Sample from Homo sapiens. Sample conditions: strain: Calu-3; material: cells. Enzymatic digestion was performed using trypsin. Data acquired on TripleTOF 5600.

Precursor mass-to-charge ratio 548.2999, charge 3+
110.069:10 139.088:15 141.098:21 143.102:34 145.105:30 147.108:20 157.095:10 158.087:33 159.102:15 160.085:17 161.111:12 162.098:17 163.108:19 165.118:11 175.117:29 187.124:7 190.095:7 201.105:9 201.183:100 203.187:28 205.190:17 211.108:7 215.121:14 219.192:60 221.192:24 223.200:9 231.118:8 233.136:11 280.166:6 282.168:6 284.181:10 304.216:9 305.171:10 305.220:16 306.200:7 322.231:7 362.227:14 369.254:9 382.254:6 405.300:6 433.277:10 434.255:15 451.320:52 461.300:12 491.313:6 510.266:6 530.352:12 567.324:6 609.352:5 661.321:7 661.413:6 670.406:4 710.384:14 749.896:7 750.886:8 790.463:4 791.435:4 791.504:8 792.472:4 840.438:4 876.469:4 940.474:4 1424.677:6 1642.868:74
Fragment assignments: [(175.12, "y_1"), (305.17, "y_5²⁺"), (433.28, "b_2"), (510.27, "y_4"), (567.32, "b_8²⁺"), (710.38, "y_6"), (940.47, "y_8")]
Proposed peptides:
  [iTRAQ8plex]-GANRTETVTSFR, 90%
Modified residues: an iTRAQ 8-plex tag on the N-terminus; Monoisotopic mass: 1641.8741 Da; Precursor error: +2.3 ppm; Matched intensity: 8%; Backbone bonds with an ion: 6 of 11; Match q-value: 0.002; Organism: Homo sapiens; Measured neutral mass: 1641.878 Da; Order taken from the database: G1-A2, N3-R4, T5-E6, T9-F11